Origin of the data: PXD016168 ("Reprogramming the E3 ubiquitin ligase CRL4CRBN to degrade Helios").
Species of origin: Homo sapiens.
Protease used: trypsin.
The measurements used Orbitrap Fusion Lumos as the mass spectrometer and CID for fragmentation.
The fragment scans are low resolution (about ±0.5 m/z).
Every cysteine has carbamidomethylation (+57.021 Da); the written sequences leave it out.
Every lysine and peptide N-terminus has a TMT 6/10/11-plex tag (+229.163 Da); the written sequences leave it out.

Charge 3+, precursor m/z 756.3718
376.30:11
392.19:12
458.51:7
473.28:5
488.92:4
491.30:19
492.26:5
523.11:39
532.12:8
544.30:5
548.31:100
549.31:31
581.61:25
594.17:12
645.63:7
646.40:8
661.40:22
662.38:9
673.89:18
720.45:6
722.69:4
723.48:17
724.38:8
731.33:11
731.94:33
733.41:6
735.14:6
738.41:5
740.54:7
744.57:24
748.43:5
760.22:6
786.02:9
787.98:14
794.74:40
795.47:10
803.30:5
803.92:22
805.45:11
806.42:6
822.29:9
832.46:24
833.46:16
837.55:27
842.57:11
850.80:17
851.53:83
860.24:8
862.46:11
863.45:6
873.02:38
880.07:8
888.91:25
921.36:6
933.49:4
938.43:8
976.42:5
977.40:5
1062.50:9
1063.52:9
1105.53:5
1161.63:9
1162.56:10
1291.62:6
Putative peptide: QAESPESFQLVEVAMGCR - 90%
Molecular formula: C93[13C]4H156N25[15N]O32S2; Calculated mass: 2266.0925 Da; Precursor mass error: +0.5 ppm; Bond coverage: 7 of 17; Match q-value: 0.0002; Neutral mass: 2266.094 Da; Order not fixed by the main ion series: Q1-F8, Q9-L10, G16-R18
Matched peaks:
* 392.19 = y3
* 523.11 = y4
* 594.17 = y5
* 822.29 = y7
* 921.36 = y8
* 1162.56 = y10
* 581.61 = y10++
* 1105.53 = b8
* 673.89 = b10++
* 723.48 = b11++
* 787.98 = b12++
* 837.55 = b13++
* 873.02 = b14++
* 938.43 = b15++
* 1291.62 = y11-H2O
* 646.40 = y11-H2O++